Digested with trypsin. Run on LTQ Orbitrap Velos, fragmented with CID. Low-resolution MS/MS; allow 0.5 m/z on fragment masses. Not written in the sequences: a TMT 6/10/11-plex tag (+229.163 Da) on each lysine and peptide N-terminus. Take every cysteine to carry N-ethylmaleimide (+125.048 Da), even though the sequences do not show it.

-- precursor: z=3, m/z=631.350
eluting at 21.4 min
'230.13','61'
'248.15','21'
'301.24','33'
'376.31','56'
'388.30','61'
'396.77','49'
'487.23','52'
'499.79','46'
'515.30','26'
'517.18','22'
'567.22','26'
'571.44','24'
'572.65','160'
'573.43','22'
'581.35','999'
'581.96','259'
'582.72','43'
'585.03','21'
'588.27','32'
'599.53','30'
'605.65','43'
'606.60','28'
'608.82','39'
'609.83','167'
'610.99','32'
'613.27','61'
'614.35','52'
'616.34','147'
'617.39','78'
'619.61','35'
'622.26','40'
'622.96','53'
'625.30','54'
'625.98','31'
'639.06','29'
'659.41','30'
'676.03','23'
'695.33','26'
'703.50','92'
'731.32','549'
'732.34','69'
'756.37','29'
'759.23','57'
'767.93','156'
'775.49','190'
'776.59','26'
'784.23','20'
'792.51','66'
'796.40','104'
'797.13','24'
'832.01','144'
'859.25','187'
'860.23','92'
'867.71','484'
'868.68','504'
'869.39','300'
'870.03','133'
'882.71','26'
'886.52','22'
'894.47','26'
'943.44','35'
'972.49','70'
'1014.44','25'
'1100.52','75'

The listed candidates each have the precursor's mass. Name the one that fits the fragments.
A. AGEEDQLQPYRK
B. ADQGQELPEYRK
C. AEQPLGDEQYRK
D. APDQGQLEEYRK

Choice A, AGEEDQLQPYRK.

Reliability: very strong
Ions assigned: 581.35 y7++ | 731.32 b5 | 775.49 y4-NH3 | 859.25 b6 | 767.93 y10++ | 616.34 b4 | 796.40 y11++ | 703.50 y9++ | 860.23 b6 M+1 | 617.39 b4 M+1 | 1100.52 b8 | 972.49 b7 | 732.34 b5 M+1 | 792.51 y4 | 376.31 y1 | 487.23 b3 | 396.77 y4++ | 301.24 b1 | 515.30 y2-NH3 | 776.59 y4-NH3 M+1